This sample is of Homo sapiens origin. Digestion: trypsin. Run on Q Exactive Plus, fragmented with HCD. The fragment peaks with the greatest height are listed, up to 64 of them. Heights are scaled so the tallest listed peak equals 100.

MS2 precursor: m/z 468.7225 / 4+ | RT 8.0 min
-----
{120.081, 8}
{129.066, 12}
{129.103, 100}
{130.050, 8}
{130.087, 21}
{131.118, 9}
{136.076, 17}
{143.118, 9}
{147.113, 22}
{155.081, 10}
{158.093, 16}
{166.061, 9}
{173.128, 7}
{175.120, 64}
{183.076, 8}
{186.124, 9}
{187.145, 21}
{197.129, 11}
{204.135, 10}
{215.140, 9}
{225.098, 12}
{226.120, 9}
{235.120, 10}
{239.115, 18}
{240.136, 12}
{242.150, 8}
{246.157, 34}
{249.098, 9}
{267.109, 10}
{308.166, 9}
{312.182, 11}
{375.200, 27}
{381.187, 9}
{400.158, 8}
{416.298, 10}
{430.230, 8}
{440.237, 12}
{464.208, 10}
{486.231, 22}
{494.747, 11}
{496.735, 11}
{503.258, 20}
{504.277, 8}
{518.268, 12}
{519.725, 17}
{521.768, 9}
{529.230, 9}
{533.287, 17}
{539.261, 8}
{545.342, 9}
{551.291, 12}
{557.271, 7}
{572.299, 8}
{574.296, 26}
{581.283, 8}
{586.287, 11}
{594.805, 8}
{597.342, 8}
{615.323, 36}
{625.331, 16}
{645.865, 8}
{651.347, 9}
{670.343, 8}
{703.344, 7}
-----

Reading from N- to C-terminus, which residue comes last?
R, arginine.

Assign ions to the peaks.
175.120 y1 +R, 246.157 y2 +A, 375.200 y3 +E, 503.258 y4 +Q, 574.296 y5 +A, 703.344 y6 +E, 400.158 b6^2+, 267.109 b6^3+, 464.208 b7^2+ +K, 158.093 y1-17, 486.231 y4-17, 557.271 y5-17, 519.725 b8-18^2+

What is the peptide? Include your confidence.
#1 HRDM[Oxidation]NEKELEAQEAR 0.99

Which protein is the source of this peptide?
RNA polymerase II-associated factor 1 homolog (PAF1, Q8N7H5), residues 353 to 367.

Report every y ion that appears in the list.
y1, y2, y3, y4, y5 and y6.

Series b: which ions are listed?
b6 and b7.

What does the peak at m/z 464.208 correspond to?
m/z 464.208 is b7^2+: the first 7 residues (HRDMNEK), charge 2+.